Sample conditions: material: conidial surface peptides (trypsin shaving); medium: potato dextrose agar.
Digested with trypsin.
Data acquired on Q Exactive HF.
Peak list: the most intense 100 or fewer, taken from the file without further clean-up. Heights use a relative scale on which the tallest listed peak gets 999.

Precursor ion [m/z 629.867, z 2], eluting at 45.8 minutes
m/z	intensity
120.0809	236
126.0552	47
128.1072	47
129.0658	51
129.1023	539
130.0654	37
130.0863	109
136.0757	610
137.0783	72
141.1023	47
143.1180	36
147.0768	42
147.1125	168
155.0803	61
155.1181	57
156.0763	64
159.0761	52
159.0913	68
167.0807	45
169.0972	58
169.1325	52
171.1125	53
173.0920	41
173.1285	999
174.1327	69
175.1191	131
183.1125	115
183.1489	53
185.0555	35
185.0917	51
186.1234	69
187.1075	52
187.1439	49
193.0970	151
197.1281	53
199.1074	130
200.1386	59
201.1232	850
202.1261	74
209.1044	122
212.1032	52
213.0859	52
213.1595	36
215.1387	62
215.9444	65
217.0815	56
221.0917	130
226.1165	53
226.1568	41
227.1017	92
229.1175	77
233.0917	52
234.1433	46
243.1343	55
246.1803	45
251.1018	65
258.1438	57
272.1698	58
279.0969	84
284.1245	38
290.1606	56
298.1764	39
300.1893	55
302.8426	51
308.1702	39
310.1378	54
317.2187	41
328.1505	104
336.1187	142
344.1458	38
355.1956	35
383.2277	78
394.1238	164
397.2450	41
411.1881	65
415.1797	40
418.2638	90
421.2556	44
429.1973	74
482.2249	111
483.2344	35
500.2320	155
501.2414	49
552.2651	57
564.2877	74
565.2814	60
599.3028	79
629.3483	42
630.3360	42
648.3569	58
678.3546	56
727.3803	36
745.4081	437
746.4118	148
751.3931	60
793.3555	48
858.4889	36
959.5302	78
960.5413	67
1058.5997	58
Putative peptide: TVVTLPTETAVK - secure
Modified residues: none
Cleavages seen: 9 of 11
Protein match: DUF1996 domain-containing protein (AFUA_5G02950, Q4WEG7)
Residues: 461-472
Observed mass: 1257.719 Da
Cleavage: one end was not made by the enzyme
Order taken from the database: T1-V2, T7-E8
Peak annotations: 147.11 = y1 | 246.18 = y2 | 317.22 = y3 | 418.26 = y4 | 648.36 = y6 | 745.41 = y7 | 858.49 = y8 | 959.53 = y9 | 1058.60 = y10 | 201.12 = b2 | 300.19 = b3 | 129.10 = y1-18 | 130.09 = y1-17 | 183.11 = b2-18 | 383.23 = b4-18 | 173.13 = a2 | 310.14 = PTE-18 internal | 328.15 = PTE internal | 429.20 = PTET internal | 500.23 = PTETA internal | 599.30 = PTETAV internal | 174.13 = a2 iso1 | 202.13 = b2 iso1 | 746.41 = y7 iso1 | 960.54 = y9 iso1